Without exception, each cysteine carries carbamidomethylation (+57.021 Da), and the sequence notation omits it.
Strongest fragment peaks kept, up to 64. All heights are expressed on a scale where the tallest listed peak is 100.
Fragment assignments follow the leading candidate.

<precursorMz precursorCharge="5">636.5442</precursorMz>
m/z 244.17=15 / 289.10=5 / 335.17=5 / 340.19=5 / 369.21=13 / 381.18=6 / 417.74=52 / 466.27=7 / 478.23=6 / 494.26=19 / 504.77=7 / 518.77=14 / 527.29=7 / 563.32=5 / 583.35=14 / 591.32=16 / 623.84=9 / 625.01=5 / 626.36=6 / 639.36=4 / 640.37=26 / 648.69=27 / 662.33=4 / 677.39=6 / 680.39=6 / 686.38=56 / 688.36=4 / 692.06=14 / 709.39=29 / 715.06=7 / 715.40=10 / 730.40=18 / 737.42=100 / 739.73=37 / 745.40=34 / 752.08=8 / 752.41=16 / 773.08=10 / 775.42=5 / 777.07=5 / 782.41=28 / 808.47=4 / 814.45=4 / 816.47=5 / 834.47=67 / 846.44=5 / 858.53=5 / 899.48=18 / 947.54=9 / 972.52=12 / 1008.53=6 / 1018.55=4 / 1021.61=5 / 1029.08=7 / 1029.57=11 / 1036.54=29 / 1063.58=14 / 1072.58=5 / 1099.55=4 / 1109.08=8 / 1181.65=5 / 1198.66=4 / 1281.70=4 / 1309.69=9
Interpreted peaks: 244.17 = y2 +PK | 583.35 = y5 +PEL | 640.37 = y6 +G | 737.42 = y7 +P | 369.21 = y7++ | 834.47 = y8 +P | 417.74 = y8++ | 715.06 = y19+++ | 527.29 = b4 | 626.36 = b5 +V | 899.48 = b7 +LC | 1036.54 = b8 +H | 518.77 = b8++ | 623.84 = b10++ +PL | 680.39 = b11++ +L | 625.01 = b15+++ | 972.52 = b16++ +A | 648.69 = b16+++ | 686.38 = b17+++ +L | 1109.08 = b18++ +C | 739.73 = b18+++ | 782.41 = b19+++ +Q | 289.10 = int(CQ) | 340.19 = int(PEL) | 381.18 = int(PGPE) | 478.23 = int(PPGPE) | 494.26 = int(PGPEL) | 591.32 = int(PPGPEL) | 715.40 = y19+++ M+1
Candidate: LREQVLCHPLLEDRLALCQPPGPELPK
ID confidence: high, 99%
Calculated monoisotopic mass: 3177.6791 Da
Error: +1.7 ppm
Share of listed intensity explained: 68%
Cleavages seen: 15 of 26
From protein: Chromodomain-helicase-DNA-binding protein 8 (CHD8, Q9HCK8)
Observed mass: 3177.685 Da
Residues the ladder does not order: L1-Q4, L6-C7, P9-L10, E12-L15, P23-L25, P26-K27

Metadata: The sample under study is from Homo sapiens. Conditions of this sample: strain: U2OS; treatment: hydroxyurea; time: 2 h; extract: His10-SUMO-2 conjugate purification (denaturing). The proteins had been digested by trypsin. The method of fragmentation was HCD.